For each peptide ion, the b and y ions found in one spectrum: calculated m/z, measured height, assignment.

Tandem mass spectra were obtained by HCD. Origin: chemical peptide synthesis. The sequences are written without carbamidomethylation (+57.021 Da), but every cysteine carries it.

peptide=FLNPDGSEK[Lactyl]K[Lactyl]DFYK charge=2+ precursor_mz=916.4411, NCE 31
(147.113, 26) = y1
(261.160, 100) = b2
(310.176, 22) = y2
(375.203, 40) = b3
(457.245, 18) = y3
(472.255, 2) = b4
(551.277, 1) = y7^2
(572.271, 26) = y4
(587.282, 3) = b5
(594.793, 1) = y8^2
(623.304, 2) = y9^2
(644.304, 2) = b6
(680.817, 2) = y10^2
(729.343, 70) = y11^2
(731.336, 2) = b7
(772.388, 27) = y5
(786.365, 9) = y12^2
(860.378, 2) = b8
(972.504, 17) = y6
(1060.495, 1) = b9
(1101.546, 11) = y7
(1188.578, 11) = y8
(1245.600, 42) = y9
(1360.627, 20) = y10
(1457.679, 61) = y11
(1522.706, 1) = b12
(1571.722, 8) = y12

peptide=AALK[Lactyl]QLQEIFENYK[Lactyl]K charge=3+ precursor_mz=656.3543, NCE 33
(143.081, 5) = b2
(147.113, 17) = y1
(256.166, 11) = b3
(292.674, 4) = b5^2
(347.229, 45) = y2
(349.216, 6) = b6^2
(413.245, 5) = b7^2
(450.727, 7) = y6^2
(456.282, 22) = b4
(477.766, 2) = b8^2
(510.292, 24) = y3
(584.340, 39) = b5
(624.335, 37) = y4
(697.424, 24) = b6
(753.378, 47) = y5
(825.483, 13) = b7
(900.446, 100) = y6
(954.525, 32) = b8
(1013.530, 20) = y7
(1067.609, 5) = b9
(1142.573, 17) = y8
(1511.774, 2) = y11

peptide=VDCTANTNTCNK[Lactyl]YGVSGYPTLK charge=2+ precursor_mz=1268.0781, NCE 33
(147.113, 7) = y1
(215.103, 8) = b2
(260.197, 10) = y2
(361.245, 12) = y3
(458.297, 100) = y4
(621.361, 10) = y5
(661.261, 9) = b6
(678.382, 22) = y6
(765.414, 45) = y7
(921.504, 26) = y9
(929.391, 42) = b16^2
(1084.567, 21) = y10

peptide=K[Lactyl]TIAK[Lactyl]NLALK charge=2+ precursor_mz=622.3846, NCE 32
(147.113, 65) = y1
(260.197, 20) = y2
(302.171, 79) = b2
(331.234, 22) = y3
(415.255, 27) = b3
(415.261, 27) = y7^2
(444.318, 2) = y4
(457.271, 14) = b7^2
(471.803, 1) = y8^2
(486.292, 2) = b4
(558.361, 25) = y5
(758.477, 52) = y6
(800.451, 13) = b6
(829.514, 100) = y7
(942.598, 69) = y8
(984.572, 3) = b8
(1043.646, 21) = y9

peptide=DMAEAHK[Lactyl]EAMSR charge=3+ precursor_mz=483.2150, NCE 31
(175.119, 12) = y1
(197.099, 1) = y3^2
(232.618, 1) = y4^2
(247.075, 24) = b2
(262.151, 5) = y2
(318.112, 5) = b3
(328.129, 2) = b6^2
(393.191, 8) = y3
(397.197, 6) = y6^2
(447.154, 2) = b4
(464.229, 11) = y4
(465.727, 34) = y7^2
(501.245, 36) = y8^2
(565.767, 15) = y9^2
(593.271, 23) = y5
(601.285, 100) = y10^2
(655.250, 1) = b6
(666.805, 3) = y11^2
(793.387, 29) = y6
(855.367, 1) = b7
(930.446, 5) = y7
(1001.483, 5) = y8